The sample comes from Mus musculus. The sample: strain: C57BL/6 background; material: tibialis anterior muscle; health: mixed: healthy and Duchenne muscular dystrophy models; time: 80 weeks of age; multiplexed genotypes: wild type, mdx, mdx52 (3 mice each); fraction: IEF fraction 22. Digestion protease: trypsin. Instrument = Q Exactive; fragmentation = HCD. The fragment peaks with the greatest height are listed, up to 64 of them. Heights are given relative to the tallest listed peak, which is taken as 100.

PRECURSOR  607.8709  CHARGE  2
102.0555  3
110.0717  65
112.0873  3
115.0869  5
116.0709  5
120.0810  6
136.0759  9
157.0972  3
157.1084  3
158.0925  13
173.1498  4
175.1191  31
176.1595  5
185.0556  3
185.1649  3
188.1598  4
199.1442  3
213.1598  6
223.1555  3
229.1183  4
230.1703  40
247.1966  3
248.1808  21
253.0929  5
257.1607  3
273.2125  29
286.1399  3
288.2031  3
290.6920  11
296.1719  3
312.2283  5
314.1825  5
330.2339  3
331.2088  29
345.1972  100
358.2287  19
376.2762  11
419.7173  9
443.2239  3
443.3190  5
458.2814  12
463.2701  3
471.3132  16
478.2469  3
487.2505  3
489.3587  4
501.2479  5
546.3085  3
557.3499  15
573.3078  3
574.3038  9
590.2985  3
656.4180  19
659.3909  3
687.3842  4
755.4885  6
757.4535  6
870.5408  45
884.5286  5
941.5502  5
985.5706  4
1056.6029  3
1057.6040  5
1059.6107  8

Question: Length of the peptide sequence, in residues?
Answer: Its length is 9 residues.

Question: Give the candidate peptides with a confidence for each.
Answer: [+229.1629]-N[+0.9840]IVVVEGVR
Estimated probability: 0.99

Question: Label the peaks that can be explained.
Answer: Imm-E (102.0555), Imm-R-NH3 (112.0873), internal-GV (157.0972), y1-H2O (157.1084), y1-NH3 (158.0925), y1 (175.1191), internal-IV-CO (185.1649), internal-VV (199.1442), internal-IV (213.1598), internal-VE (229.1183), cleaved tag (230.1703), y2-NH3 (257.1607), internal-VEG (286.1399), internal-IVV (312.2283), y3-NH3 (314.1825), y3 (331.2088), b1 (345.1972), y4-NH3 (443.2239), b2 (458.2814), b3 (557.3499), b4 (656.4180), b5 (755.4885), y7 (757.4535), y8 (870.5408), b6 (884.5286), b7 (941.5502)

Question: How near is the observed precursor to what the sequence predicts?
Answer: Expected m/z 607.8689; deviation +3.2 ppm.

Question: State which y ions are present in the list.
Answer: y1, y3, y7 and y8.

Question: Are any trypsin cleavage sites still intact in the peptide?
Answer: No missed sites.

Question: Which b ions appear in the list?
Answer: b1, b2, b3, b4, b5, b6 and b7.